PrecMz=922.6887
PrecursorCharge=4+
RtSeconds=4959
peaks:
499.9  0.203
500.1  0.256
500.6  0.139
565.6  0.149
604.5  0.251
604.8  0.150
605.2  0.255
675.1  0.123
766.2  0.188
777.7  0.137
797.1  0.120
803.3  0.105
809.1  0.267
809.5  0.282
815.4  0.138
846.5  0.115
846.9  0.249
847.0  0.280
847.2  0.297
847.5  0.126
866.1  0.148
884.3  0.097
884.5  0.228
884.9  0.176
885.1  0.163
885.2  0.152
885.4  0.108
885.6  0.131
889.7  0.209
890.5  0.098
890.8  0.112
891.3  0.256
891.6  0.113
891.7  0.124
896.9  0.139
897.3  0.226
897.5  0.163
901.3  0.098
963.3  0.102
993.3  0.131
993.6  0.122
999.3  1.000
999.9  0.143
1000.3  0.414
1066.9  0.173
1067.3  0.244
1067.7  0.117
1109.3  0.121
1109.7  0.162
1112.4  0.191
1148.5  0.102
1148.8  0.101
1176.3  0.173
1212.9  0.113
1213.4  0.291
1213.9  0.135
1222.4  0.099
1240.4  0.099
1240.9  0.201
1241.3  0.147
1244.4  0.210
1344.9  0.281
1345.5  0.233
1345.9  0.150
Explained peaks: 675.1 = y5, 999.3 = y8 +PNL, 1244.4 = y10 +NM, 1240.4 = y20++, 605.2 = b3 +[+304.2071]-ADN, 604.8 = b7++, 1222.4 = b17++, 884.3 = y7-H2O, 963.3 = b13++ or b6-NH3, 1112.4 = y9-H2O or y18++
Peptide: [+304.2071]-ADNNFNK[+100.0160]EQQNAFYEILNMPNLNEEQR, 0.85
PTMs: a TMTpro tag on the N-terminus and succinylation on K7; Calculated monoisotopic mass: 3686.7232 Da; Backbone bonds with an ion: 5 of 26; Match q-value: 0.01; Observed mass: 3686.726 Da

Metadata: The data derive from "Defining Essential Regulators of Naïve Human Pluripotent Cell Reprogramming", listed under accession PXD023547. Sampled organism(s): Homo sapiens. Sample details: material: pluripotent stem cell chromatin; extract: anti-PCGF3+5 chromatin immunoprecipitation (RIME). Digested with trypsin. Note that the data were acquired on Orbitrap Fusion Lumos with CID fragmentation. Fragments were measured at unit resolution, so match them within 0.5 m/z.